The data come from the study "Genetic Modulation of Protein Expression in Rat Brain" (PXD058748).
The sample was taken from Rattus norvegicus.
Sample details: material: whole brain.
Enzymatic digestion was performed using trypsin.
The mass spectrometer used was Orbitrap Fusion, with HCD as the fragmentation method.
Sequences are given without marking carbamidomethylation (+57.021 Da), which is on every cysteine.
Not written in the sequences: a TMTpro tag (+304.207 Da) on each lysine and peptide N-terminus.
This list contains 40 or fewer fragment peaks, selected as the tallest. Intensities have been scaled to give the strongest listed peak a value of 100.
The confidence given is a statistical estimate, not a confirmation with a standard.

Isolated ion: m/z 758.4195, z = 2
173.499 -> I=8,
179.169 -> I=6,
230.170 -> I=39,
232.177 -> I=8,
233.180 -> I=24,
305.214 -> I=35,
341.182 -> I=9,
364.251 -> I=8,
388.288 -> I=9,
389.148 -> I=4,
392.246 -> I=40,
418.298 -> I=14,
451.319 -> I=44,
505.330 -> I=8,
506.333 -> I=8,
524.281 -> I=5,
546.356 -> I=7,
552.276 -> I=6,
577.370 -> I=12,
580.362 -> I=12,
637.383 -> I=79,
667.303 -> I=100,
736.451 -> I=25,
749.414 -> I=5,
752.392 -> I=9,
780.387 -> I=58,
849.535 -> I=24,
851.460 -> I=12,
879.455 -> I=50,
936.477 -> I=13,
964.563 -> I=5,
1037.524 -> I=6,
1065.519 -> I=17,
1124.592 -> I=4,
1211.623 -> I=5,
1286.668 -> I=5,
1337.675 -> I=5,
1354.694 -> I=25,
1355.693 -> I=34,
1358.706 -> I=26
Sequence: SCDLVGEK [confident]
Modified residues: only the fixed ones; Theoretical neutral mass: 1514.8260 Da; Precursor mass error: -1.0 ppm; Explained intensity: 69%; Cleavages seen: 7 of 7; Source protein: Cation-dependent mannose-6-phosphate receptor (M6pr, Q6AY20); Residues: 32-39; Species: Rattus norvegicus; Order taken from the database: none
Fragment assignments: 305.214 tag ion, 364.251 a1, 389.148 CDL internal, 392.246 b1, 451.319 y1, 524.281 a2, 552.276 b2, 580.362 y2, 637.383 y3, 667.303 b3, 736.451 y4, 749.414 prec-H2O(2+), 752.392 a4, 780.387 b4, 849.535 y5, 851.460 a5, 879.455 b5, 936.477 b6, 964.563 y6, 1037.524 a7, 1065.519 b7, 1124.592 y7